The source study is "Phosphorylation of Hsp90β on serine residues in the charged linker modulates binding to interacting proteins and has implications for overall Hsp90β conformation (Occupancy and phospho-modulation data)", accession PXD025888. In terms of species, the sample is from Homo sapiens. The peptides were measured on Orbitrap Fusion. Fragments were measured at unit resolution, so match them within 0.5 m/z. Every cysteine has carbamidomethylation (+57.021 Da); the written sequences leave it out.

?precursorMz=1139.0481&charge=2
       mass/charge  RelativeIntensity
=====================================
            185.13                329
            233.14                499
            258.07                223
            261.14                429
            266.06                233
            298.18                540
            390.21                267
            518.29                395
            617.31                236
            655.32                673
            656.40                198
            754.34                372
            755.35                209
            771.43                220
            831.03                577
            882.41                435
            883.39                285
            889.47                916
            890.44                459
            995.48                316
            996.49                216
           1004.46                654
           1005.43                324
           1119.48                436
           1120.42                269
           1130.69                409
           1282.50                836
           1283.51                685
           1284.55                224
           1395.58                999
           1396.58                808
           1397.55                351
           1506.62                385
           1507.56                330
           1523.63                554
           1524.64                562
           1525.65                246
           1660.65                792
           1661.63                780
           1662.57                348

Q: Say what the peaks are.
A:
- 185.13: y1 +R[Label:13C(6)15N(4)]
- 298.18: y2 +I
- 655.32: y5 +PME
- 889.47: y7 +SF
- 1004.46: y8 +D
- 1119.48: y9 +D
- 1282.50: y10 +Y
- 1395.58: y11 +L
- 1523.63: y12 +Q
- 1660.65: y13 +H
- 831.03: y13^2
- 261.14: b2 +FL
- 390.21: b3 +E
- 518.29: b4 +Q
- 617.31: b5 +V
- 754.34: b6 +H
- 882.41: b7 +Q
- 995.48: b8 +L
- 233.14: a2
- 656.40: y5+i
- 755.35: b6+i
- 883.39: b7+i
- 890.44: y7+i
- 996.49: b8+i
- 1005.43: y8+i
- 1120.42: y9+i
- 1283.51: y10+i
- 1396.58: y11+i
- 1524.64: y12+i
- 1661.63: y13+i

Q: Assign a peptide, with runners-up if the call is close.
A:
1. FLEQVHQLYDDSFPMEIR[Label:13C(6)15N(4)] | 99%

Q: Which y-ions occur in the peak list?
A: y1, y2, y5, y7, y8, y9, y10, y11, y12 and y13.

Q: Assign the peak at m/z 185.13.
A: The m/z 185.13 peak is y1, meaning the last residue (R), charge 1+.

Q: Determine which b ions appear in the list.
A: b2, b3, b4, b5, b6, b7 and b8.